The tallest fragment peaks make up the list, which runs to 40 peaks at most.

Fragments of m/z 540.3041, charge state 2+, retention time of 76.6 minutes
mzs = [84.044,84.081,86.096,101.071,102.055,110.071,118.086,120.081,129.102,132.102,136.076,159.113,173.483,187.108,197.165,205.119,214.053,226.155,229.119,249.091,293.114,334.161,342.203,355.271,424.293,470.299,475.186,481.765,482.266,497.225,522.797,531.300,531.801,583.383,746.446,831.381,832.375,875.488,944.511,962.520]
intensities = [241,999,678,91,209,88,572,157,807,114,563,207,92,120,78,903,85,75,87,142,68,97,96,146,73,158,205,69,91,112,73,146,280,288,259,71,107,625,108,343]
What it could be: {"KLLDLYESV": "99%"}
Mods: none | Chemical formula: C50H82N10O16 | Monoisotopic mass: 1078.5910 Da | Share of listed intensity explained: 71% | Bond coverage: 6 of 8 | Protein's organism: Homo sapiens | Residues whose order the peaks leave open: K1-L3
Explained peaks: 118.086 (y1 +V), 205.119 (y2 +S), 334.161 (y3 +E), 497.225 (y4 +Y), 355.271 (b3 +KLL), 470.299 (b4 +D), 583.383 (b5 +L), 746.446 (b6 +Y), 875.488 (b7 +E), 962.520 (b8 +S), 481.765 (b8²⁺), 187.108 (y2-H2O), 944.511 (b8-H2O), 531.300 (precursor-H2O²⁺), 229.119 (internal LD), 293.114 (internal YE), 342.203 (internal LLD), 84.044 (imm E-H2O), 84.081 (imm K-NH3), 86.096 (imm L/I), 102.055 (imm E), 136.076 (imm Y)

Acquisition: Organism(s): Homo sapiens. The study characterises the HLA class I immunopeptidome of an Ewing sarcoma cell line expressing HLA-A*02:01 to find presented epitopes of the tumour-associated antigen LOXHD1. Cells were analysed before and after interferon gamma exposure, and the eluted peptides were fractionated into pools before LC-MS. Sample details: run type: fraction series; strain: SK-N-MC expressing HLA-A*02:01; material: cells; health: Ewing sarcoma; treatment: interferon gamma; dose: 100 IU/mL; time: 24 h; extract: HLA class I peptides (bb7.2 immunoprecipitation); fraction: 5. Data were acquired on peptides that had not been treated with a protease. Recorded with HCD fragmentation (instrument: Orbitrap Fusion).